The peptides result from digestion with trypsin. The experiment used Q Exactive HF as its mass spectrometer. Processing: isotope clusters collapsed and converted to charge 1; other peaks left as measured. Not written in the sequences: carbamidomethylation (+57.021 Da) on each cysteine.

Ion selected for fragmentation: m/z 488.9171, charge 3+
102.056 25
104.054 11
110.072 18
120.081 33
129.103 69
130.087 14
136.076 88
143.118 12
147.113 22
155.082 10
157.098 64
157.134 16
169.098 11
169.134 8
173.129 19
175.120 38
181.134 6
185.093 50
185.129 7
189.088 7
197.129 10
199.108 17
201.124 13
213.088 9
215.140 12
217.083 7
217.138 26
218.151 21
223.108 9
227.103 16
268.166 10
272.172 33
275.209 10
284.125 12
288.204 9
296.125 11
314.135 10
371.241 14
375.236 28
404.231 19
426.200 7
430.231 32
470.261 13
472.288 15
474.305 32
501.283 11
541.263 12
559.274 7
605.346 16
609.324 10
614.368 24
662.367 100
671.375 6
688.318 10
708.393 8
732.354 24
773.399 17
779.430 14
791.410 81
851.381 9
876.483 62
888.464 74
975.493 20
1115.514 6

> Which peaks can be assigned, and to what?
147.11 [y1], 218.15 [y2], 430.23 [y4], 559.27 [y5], 688.32 [y6], 851.38 [y7], 404.23 [b3], 501.28 [b4], 614.37 [b5], 129.10 [y1-H2O], 130.09 [y1-NH3], 201.12 [y2-NH3], 541.26 [y5-H2O], 888.46 [b7-H2O], 284.13 [internal-PDA], 102.06 [imm. E], 120.08 [imm. F], 136.08 [imm. Y]

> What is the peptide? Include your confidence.
1. KQFPLYEEPDAK | 99%

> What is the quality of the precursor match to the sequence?
The theoretical m/z is 488.9172, which gives an error of -0.1 ppm.